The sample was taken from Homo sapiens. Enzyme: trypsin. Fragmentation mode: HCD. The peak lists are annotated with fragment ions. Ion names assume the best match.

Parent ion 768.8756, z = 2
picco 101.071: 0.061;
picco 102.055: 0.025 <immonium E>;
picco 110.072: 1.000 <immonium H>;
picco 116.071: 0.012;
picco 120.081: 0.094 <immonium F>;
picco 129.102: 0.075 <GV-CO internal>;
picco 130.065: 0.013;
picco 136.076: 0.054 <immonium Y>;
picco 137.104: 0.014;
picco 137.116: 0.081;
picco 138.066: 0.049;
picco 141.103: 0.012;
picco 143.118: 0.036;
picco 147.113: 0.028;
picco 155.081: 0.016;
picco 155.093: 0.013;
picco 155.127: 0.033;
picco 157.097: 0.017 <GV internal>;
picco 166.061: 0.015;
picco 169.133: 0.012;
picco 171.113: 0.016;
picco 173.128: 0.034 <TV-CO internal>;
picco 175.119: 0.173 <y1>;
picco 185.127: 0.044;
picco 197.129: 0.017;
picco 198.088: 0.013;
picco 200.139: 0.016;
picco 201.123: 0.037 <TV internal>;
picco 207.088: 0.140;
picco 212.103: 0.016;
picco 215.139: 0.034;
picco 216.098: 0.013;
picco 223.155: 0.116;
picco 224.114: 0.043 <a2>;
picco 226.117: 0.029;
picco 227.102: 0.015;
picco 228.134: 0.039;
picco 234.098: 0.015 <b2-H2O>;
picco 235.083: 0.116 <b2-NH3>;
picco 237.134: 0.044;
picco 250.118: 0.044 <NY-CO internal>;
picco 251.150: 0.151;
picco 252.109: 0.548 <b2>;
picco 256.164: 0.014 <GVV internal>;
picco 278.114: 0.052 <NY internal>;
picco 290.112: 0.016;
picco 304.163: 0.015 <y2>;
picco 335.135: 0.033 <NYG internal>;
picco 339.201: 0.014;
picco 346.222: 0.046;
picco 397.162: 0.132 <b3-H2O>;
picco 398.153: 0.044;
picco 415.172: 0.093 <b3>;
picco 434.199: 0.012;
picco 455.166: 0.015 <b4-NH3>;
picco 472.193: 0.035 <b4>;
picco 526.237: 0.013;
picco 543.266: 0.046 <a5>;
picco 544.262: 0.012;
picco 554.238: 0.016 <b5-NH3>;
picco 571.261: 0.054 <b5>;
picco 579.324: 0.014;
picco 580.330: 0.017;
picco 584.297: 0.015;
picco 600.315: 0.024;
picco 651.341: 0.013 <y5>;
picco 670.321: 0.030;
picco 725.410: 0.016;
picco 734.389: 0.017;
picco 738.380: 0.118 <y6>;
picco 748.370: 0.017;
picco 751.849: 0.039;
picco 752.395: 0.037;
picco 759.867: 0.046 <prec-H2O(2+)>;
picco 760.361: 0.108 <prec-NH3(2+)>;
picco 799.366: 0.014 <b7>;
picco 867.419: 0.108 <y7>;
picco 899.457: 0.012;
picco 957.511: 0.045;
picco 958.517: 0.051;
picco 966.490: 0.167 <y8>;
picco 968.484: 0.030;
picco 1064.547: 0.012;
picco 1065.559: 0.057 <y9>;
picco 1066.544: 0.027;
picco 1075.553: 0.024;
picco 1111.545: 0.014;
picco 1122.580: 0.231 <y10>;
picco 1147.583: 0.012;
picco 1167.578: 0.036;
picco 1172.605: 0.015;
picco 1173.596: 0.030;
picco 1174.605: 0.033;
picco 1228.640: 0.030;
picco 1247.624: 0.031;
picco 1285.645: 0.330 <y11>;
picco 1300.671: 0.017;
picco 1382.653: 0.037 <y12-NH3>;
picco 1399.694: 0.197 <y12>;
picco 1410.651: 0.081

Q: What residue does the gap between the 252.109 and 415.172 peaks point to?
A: The two peaks differ by 163.063; this matches tyrosine (Y), residue mass 163.063.

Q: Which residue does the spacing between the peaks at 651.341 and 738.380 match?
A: The spacing comes out at 87.039. That corresponds to serine (S), residue mass 87.032.

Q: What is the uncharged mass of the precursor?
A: The calculation (m/z − 1.00728) × 2 returns 1535.737 Da.

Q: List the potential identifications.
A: HNYGVVESFTVQ[+0.9840]R
Confidence: almost certain, 99%

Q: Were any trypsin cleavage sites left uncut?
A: It has none.

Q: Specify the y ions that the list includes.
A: y1, y2, y5, y6, y7, y8, y9, y10, y11 and y12.